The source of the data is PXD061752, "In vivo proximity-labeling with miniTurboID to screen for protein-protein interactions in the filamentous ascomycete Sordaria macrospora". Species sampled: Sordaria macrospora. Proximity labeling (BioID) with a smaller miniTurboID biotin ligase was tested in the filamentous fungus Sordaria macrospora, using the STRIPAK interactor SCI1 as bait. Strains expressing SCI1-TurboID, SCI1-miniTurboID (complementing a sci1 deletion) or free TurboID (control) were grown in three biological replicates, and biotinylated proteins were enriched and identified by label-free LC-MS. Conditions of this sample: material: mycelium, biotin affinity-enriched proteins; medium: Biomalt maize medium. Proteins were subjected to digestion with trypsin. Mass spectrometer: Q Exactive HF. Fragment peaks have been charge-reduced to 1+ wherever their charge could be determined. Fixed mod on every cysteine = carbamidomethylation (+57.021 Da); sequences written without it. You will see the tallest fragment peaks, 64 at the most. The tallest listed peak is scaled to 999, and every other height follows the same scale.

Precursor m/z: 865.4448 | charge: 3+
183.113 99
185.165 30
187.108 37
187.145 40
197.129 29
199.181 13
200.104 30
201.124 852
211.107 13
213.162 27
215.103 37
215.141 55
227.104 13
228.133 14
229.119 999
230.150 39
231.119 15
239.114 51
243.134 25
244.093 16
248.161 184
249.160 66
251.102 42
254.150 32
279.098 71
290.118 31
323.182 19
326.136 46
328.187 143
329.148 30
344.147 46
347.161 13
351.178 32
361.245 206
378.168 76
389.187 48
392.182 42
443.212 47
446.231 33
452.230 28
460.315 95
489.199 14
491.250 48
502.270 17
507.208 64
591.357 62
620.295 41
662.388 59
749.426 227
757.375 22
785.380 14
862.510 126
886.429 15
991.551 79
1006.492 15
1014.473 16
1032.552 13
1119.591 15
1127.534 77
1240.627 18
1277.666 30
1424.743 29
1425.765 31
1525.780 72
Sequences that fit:
1) VEVDYLGGVHTFSAQEISAMVLTK (secure)
Mods: none
Theoretical neutral mass: 2593.3098 Da
Error: +1.1 ppm
Explained intensity: 88%
Bonds covered: 15 of 23
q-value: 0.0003
Protein: non-chaperonin molecular chaperone ATPase (SMACR_04972, A0A8S8ZGD3)
Protein positions: 174-197
Measured neutral mass: 2593.313 Da
Residues the ladder does not order: V1-E2, Y5-H10, S13-A14, T23-K24
Explained peaks:
229.12 → b2
201.12 → a2
749.43 → y7
361.25 → y3
248.16 → y2
328.19 → b3
862.51 → y8
460.32 → y4
991.55 → y9
378.17 → internal VDY
1525.78 → y14
279.10 → internal DY
507.21 → internal EVDY
591.36 → y5
662.39 → y6
215.14 → internal LT
239.11 → internal HT
491.25 → internal VDYL
389.19 → internal SAMV
443.21 → b4
326.14 → internal EVD-18
344.15 → internal EVD
251.10 → internal DY-28
392.18 → internal DYL
187.15 → internal LT-28
230.15 → y2-18
215.10 → internal VD
187.11 → internal VD-28
351.18 → internal GGVH
290.12 → internal SAM
329.15 → internal AQE
200.10 → internal AQ
1277.67 → y12
185.17 → internal VL-28
197.13 → internal LT-18
1424.74 → y13
213.16 → internal VL
243.13 → internal EI
323.18 → y6-17^2
1119.59 → y10
231.12 → internal MV
228.13 → internal LGG
211.11 → b2-18